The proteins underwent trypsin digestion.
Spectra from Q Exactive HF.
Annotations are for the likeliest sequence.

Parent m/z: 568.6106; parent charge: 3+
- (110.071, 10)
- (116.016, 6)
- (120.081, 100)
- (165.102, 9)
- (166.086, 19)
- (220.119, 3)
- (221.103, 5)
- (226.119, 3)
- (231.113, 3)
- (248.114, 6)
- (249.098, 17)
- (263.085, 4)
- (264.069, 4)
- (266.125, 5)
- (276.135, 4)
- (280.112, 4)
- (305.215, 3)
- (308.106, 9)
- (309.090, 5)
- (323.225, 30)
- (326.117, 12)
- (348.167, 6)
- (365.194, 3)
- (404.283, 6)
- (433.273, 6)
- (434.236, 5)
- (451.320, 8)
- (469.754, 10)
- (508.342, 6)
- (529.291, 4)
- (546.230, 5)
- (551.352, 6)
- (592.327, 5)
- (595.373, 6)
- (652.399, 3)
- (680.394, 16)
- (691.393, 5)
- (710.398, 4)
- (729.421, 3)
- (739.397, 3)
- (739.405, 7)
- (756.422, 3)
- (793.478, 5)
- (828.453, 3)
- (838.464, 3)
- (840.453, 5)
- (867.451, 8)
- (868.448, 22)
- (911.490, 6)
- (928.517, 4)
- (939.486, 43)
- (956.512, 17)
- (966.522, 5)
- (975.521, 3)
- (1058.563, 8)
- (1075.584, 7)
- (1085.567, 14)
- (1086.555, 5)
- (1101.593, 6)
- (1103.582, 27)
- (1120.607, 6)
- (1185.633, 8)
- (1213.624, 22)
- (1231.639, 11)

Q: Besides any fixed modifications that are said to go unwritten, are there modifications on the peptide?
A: Modified: yes (a TMTpro tag on the N-terminus and carbamidomethylation on C10).

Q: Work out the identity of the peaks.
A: 166.086 y1+; 326.117 y2+; 433.273 b1+; 956.512 b6+; 1103.582 b7+; 1231.639 b8+; 308.106 y2-H2O+; 739.405 b4-NH3+; 868.448 b5-NH3+; 434.236 b5-H2O++; 939.486 b6-NH3+; 469.754 b6-H2O++; 1085.567 b7-H2O+; 1086.555 b7-NH3+; 1213.624 b8-H2O+; 928.517 a6+; 1075.584 a7+; 276.135 internal FQ; 110.071 imm H; 120.081 imm F; 305.215 cleaved tag

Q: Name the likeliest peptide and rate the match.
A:
* [+304.2071]-QHVSEAFQFC[+57.0215]F - 99%
Apparently also in the isolation window: [+304.2071]-VFELNSDSGK[+304.2071] (3+), giving 451.320 y1+; 508.342 y2+; 551.352 b2+; 595.373 y3+; 680.394 b3+; 710.398 y4+; 793.478 b4+